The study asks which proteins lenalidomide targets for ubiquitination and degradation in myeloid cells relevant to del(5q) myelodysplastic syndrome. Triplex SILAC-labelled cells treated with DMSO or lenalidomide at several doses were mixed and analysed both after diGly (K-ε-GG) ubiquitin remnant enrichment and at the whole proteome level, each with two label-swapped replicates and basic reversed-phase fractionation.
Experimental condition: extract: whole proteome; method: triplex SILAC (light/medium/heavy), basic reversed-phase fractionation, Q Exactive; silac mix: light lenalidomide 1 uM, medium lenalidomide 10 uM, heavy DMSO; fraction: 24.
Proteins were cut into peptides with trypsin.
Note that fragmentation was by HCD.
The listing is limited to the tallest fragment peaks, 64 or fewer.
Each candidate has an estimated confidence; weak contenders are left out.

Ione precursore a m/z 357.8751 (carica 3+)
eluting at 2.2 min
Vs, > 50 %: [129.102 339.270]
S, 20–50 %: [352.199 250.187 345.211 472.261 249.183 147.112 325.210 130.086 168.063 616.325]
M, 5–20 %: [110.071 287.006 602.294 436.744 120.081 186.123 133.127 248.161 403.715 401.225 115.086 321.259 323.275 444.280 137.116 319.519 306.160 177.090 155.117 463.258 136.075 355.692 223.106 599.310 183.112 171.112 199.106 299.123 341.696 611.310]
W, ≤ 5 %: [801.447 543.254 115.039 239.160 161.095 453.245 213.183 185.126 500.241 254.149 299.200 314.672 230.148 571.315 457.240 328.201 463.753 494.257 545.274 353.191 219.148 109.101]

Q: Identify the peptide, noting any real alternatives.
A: KAAGKGDVPTK - 99%

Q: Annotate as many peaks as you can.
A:
147.112 → y1
248.161 → y2
345.211 → y3
444.280 → y4
616.325 → y6
801.447 → y8
401.225 → y8^2
436.744 → y9^2
472.261 → y10^2
328.201 → b4
314.672 → b7^2
463.258 → b10^2
129.102 → y1-H2O
130.086 → y1-NH3
230.148 → y2-H2O
599.310 → y6-NH3
463.753 → y10-NH3^2
183.112 → b2-NH3
254.149 → b3-NH3
611.310 → b7-NH3
306.160 → b7-NH3^2
355.692 → b8-NH3^2
352.199 → precursor-NH3^3